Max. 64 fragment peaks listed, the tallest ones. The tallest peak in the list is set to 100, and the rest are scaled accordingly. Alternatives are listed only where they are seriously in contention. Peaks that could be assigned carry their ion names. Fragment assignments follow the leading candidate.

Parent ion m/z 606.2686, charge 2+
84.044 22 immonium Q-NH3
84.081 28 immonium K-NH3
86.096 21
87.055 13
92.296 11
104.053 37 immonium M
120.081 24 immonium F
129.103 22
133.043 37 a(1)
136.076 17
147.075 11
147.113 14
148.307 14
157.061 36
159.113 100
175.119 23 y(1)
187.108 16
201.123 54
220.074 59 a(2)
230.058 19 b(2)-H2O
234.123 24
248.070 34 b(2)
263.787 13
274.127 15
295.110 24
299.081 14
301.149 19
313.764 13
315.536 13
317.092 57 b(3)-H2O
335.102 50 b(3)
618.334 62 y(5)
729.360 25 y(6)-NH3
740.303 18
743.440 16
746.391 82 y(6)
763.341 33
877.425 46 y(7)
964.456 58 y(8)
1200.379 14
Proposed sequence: C(cam)SSMQKFGE(-h2o)R
Posterior probability: 0.85
Also possible: none close
Formula: C49H78N16O16S2
Theoretical neutral mass: 1210.5223 Da
Mass error: +0.3 ppm
Bond coverage: 5 of 9
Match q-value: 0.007
Protein's organism: Mus musculus

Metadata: The sample was taken from Mus musculus. Peptides were generated by digestion with trypsin. Data were collected on Q Exactive.